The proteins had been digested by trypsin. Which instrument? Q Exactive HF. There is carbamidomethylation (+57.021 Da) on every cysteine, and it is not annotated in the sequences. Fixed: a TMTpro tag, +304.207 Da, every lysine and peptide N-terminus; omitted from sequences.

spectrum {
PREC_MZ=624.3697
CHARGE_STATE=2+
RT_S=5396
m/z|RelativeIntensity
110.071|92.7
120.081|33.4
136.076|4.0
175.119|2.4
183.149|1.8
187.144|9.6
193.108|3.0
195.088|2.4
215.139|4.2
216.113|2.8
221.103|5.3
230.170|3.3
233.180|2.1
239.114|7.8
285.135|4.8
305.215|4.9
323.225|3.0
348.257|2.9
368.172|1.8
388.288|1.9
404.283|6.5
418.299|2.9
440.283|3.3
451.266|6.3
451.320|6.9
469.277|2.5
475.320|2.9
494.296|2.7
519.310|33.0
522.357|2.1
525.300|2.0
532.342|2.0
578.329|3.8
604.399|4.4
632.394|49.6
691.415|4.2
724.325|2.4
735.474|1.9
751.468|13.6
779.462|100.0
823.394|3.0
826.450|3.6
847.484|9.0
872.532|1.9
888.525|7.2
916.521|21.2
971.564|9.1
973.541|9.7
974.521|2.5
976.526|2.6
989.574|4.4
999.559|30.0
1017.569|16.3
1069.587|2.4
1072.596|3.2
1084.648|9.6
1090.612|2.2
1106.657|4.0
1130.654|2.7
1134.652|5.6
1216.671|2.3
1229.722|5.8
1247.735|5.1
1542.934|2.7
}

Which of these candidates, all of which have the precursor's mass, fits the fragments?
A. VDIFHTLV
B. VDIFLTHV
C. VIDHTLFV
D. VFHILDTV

The peptide is VDIFHTLV (A).

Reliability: 0.99
Assigned peaks: 779.462 b4, 110.071 immonium H, 632.394 b3, 120.081 immonium F, 519.310 b2, 999.559 b6-H2O, 916.521 b5, 1017.569 b6, 751.468 a4, 187.144 internal TL-CO, 239.114 internal HT, 888.525 a5, 404.283 b1, 451.266 y4-H2O, 221.103 internal HT-H2O, 1247.735 p, 305.215 whole tag, 285.135 internal FH, 989.574 a6, 604.399 a3, 215.139 internal TL, 826.450 y7-H2O, 1130.654 b7, 469.277 y4